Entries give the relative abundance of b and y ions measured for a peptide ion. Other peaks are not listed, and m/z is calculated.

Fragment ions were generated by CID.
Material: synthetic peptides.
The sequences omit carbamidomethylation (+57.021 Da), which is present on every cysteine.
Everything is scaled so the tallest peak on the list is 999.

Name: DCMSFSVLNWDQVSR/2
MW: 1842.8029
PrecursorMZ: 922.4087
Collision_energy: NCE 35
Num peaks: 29
262.151 30 y2
276.065 20 b2
361.219 100 y3
407.105 40 b3
489.278 120 y4
494.137 50 b4
604.305 400 y5
641.206 50 b5
675.844 10 y11^2+
719.360 20 y12^2+
728.238 70 b6
784.880 70 y13^2+
790.384 360 y6
827.306 110 b7
864.895 20 y14^2+
904.427 999 y7
940.390 130 b8
1017.511 799 y8
1054.433 110 b9
1116.580 190 y9
1203.612 390 y10
1240.513 170 b10
1350.680 110 y11
1355.539 80 b11
1437.712 110 y12
1483.598 50 b12
1568.753 30 y13
1582.667 120 b13
1669.698 60 b14

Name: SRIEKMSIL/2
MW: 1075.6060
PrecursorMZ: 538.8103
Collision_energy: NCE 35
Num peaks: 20
244.140 116 b2
245.186 159 y2
296.180 14 y5^2+
307.685 43 b5^2+
332.218 43 y3
357.224 87 b3
373.205 101 b6^2+
416.721 203 b7^2+
417.244 101 y7^2+
463.258 145 y4
473.263 999 b8^2+
486.267 709 b4
495.294 72 y8^2+
591.353 87 y5
614.362 391 b5
720.396 14 y6
745.403 333 b6
832.435 217 b7
833.480 116 y7
945.519 58 b8

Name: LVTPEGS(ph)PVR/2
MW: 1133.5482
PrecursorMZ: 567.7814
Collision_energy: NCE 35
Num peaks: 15
175.119 50 y1
213.160 120 b2
314.207 190 b3
362.655 20 y6^2+
371.240 40 y3
411.260 190 b4
461.705 589 y8^2+
511.239 40 y9^2+
538.238 20 y4
540.303 999 b5
595.260 20 y5
724.303 30 y6
821.355 430 y7
922.403 200 y8
960.444 20 b9

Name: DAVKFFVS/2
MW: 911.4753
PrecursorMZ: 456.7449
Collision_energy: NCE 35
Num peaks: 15
187.071 190 b2
205.118 60 y2
286.140 200 b3
352.187 20 y3
354.689 70 b6^2+
363.713 30 y6^2+
399.231 40 y7^2+
404.224 410 b7^2+
414.235 30 b4
499.255 50 y4
561.303 20 b5
627.350 420 y5
708.372 250 b6
726.419 350 y6
807.440 999 b7

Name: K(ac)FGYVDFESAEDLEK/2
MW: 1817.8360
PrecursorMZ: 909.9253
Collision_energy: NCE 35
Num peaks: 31
318.181 120 b2
375.203 210 b3
389.239 40 y3
504.266 100 y4
538.266 200 b4
593.774 10 b10^2+
633.309 90 y5
637.334 230 b5
704.346 100 y6
715.809 20 b12^2+
722.828 40 y12^2+
751.338 10 y13^2+
752.361 150 b6
791.378 370 y7
824.872 50 y14^2+
836.872 40 b14^2+
899.430 70 b7
920.421 180 y8
1028.472 130 b8
1067.489 280 y9
1115.504 40 b9
1182.516 999 y10
1186.542 40 b10
1281.584 749 y11
1315.584 70 b11
1430.611 70 b12
1444.648 150 y12
1501.669 659 y13
1543.695 30 b13
1648.738 20 y14
1672.738 50 b14

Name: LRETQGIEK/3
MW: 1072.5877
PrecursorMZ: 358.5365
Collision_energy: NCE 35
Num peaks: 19
147.113 50 y1
195.123 20 y3^2+
223.634 60 y4^2+
250.645 90 b4^2+
270.192 50 b2
276.155 90 y2
287.663 60 y5^2+
314.674 689 b5^2+
338.187 519 y6^2+
343.185 60 b6^2+
389.239 90 y3
399.235 80 b3
446.261 999 y4
464.248 50 b8^2+
480.759 70 y8^2+
500.283 110 b4
574.320 30 y5
628.341 30 b5
685.363 20 b6

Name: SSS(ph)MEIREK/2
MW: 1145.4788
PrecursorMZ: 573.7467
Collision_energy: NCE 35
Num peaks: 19
175.071 80 b2
276.155 50 y2
337.695 20 y5^2+
342.070 60 b3
403.215 569 y6^2+
432.257 330 y3
436.173 20 b7^2+
473.110 10 b4
486.715 380 y7^2+
500.694 260 b8^2+
530.231 100 y8^2+
545.341 440 y4
602.153 60 b5
674.383 230 y5
715.237 40 b6
805.424 999 y6
871.338 70 b7
972.422 30 y7
1000.381 80 b8

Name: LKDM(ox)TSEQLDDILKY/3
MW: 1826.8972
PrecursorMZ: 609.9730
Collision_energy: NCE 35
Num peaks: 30
182.081 90 y1
242.186 20 b2
268.676 30 y4^2+
310.176 100 y2
357.213 10 b3
411.189 40 b7^2+
423.260 80 y3
440.245 20 y7^2+
475.218 60 b8^2+
504.249 60 b4
531.760 130 b9^2+
536.344 60 y4
568.795 20 y9^2+
589.274 60 b10^2+
646.787 40 b11^2+
651.371 40 y5
692.328 30 b6
703.329 90 b12^2+
736.353 10 y12^2+
759.871 529 b13^2+
766.398 120 y6
793.866 10 y13^2+
821.371 40 b7
823.919 999 b14^2+
857.914 20 y14^2+
879.482 50 y7
949.430 50 b8
1007.541 20 y8
1405.651 10 b12
1518.736 50 b13

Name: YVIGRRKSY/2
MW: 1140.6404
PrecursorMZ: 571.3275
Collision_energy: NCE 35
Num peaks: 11
263.139 70 b2
269.113 10 y2
373.227 20 b6^2+
397.208 30 y3
437.275 340 b7^2+
440.262 30 y7^2+
480.791 50 b8^2+
489.796 999 y8^2+
553.309 90 y4
589.346 20 b5
745.447 30 b6

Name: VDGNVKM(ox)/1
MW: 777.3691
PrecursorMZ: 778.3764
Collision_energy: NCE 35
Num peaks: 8
294.148 300 y2
386.167 280 b4
393.217 80 y3
485.235 629 b5
507.260 20 y4
564.281 999 y5
613.330 310 b6
679.308 60 y6

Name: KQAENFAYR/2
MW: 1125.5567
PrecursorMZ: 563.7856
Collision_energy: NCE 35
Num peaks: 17
175.119 110 y1
257.161 80 b2
286.145 10 b5^2+
328.198 20 b3
338.182 470 y2
409.219 589 y3
435.709 20 y7^2+
457.241 40 b4
476.730 10 b8^2+
499.738 60 y8^2+
556.288 999 y4
571.283 120 b5
670.331 20 y5
718.352 270 b6
789.389 250 b7
952.452 240 b8
998.469 20 y8

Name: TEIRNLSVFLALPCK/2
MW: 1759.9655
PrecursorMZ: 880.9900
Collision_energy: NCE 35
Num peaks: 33
307.143 40 y2
344.182 20 b3
404.196 400 y3
457.259 20 b8^2+
500.283 20 b4
517.280 90 y4
530.793 30 b9^2+
574.331 20 y10^2+
587.335 40 b10^2+
588.317 160 y5
614.326 40 b5
622.854 30 b11^2+
679.396 20 b12^2+
701.401 80 y6
709.403 70 y12^2+
727.410 30 b6
727.922 20 b13^2+
765.945 629 y13^2+
807.937 40 b14^2+
814.442 50 b7
830.466 30 y14^2+
848.470 999 y7
913.510 80 b8
947.538 20 y8
1034.570 100 y9
1060.579 70 b9
1147.654 30 y10
1173.663 110 b10
1244.700 220 b11
1261.697 30 y11
1357.784 819 b12
1417.798 40 y12
1614.867 40 b14

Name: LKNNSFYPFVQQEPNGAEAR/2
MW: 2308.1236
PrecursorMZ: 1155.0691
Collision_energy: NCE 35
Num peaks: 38
356.229 10 b3
446.236 20 y4
503.257 10 y5
557.304 10 b5
617.300 20 y6
669.846 30 b11^2+
704.373 60 b6
714.353 390 y7
721.855 20 y13^2+
798.396 30 b13^2+
803.386 20 y14^2+
843.396 120 y8
846.923 40 b14^2+
867.436 240 b7
876.921 20 y15^2+
920.437 30 y16^2+
932.455 10 b16^2+
964.489 20 b8
967.973 10 b17^2+
971.454 120 y9
1032.495 20 b18^2+
1034.480 30 y18^2+
1068.013 30 b19^2+
1098.527 160 y19^2+
1099.513 290 y10
1111.557 120 b9
1198.581 100 y11
1210.625 160 b10
1338.684 50 b11
1345.650 30 y12
1442.702 999 y13
1466.743 60 b12
1595.785 160 b13
1605.766 260 y14
1752.834 60 y15
1806.881 20 b15
1839.866 30 y16
1953.909 30 y17